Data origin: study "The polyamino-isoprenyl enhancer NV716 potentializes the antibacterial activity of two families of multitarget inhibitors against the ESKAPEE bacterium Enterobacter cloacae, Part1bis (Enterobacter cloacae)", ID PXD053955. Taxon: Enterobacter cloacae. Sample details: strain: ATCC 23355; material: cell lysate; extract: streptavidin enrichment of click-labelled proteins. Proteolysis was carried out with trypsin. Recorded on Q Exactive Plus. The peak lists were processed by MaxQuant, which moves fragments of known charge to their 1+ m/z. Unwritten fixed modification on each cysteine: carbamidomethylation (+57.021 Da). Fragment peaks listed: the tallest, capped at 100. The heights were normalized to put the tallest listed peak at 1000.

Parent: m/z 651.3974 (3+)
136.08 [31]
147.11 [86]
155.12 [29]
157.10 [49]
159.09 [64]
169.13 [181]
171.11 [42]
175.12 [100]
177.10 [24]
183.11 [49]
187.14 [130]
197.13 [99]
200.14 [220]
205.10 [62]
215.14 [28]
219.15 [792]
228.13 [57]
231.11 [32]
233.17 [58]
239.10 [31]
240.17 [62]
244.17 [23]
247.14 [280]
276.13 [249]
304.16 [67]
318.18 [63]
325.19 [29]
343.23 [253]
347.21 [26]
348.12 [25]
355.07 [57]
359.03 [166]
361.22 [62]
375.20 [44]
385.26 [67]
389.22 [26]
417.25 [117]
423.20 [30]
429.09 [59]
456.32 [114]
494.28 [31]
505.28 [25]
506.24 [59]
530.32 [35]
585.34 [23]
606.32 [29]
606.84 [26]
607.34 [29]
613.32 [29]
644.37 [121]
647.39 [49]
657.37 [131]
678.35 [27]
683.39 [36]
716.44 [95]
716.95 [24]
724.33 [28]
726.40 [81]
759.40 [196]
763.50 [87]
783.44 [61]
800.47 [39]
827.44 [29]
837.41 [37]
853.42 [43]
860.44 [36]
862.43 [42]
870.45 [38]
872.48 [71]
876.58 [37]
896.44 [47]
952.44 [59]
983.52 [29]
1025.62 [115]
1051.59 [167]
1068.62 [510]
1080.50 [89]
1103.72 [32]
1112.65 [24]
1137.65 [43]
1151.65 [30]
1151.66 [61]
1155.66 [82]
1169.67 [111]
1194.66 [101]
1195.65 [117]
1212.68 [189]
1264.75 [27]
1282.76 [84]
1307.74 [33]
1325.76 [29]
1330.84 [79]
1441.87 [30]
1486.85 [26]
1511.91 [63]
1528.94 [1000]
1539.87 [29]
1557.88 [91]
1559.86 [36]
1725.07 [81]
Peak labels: 175.12: y1 | 200.14: a2 | 228.13: b2 | 325.19: b3 | 385.26: y3 | 716.44: y12++ | 763.50: y6 | 876.58: y7 | 1103.72: y9 | 1330.84: y11 | 1511.91: y13-NH3 | 1528.94: y13 | 1725.07: y15
Putative peptide: NLPVPTNLNLIHLKPLR [near certain]
Molecular formula: C90H154N26O22
Calculated mass: 1951.1731 Da
Precursor error: -1.4 ppm
Share of listed intensity explained: 22%
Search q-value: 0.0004
Precursor neutral mass: 1951.170 Da